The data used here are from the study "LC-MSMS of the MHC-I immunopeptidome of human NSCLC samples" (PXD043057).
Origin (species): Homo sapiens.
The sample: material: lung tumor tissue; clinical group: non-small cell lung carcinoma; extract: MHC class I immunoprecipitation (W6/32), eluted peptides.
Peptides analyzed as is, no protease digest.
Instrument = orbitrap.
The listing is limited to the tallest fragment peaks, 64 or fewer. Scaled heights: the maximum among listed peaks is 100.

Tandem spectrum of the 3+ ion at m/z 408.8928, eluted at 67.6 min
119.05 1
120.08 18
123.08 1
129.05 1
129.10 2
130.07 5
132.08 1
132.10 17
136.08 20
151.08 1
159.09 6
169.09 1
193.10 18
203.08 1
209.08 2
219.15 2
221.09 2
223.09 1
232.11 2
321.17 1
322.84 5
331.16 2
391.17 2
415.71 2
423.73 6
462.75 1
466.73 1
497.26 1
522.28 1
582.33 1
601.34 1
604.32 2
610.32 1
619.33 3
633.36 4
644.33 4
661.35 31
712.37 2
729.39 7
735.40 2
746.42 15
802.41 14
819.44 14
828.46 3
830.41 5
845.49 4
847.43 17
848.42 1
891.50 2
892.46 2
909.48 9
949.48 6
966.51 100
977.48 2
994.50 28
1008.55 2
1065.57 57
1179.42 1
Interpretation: GYQRRWFVL
Confidence in the match: very strong, 99%
Formula: C59H85N17O12; Calculated monoisotopic mass: 1223.6564 Da; Share of listed intensity explained: 62%; Bonds covered: 5 of 8; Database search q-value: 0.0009; Neutral mass: 1223.657 Da; Order taken from the database: G1-Y2, Q3-R5
Ion assignments: 120.08 [immonium F], 132.10 [y1], 136.08 [immonium Y], 159.09 [immonium W], 193.10 [a2], 203.08 [b2-18], 221.09 [b2], 415.71 [b6-17^2+], 633.36 [a5], 644.33 [b5-17], 661.35 [b5], 819.44 [a6], 830.41 [b6-17], 847.43 [b6], 966.51 [a7], 977.48 [b7-17], 994.50 [b7]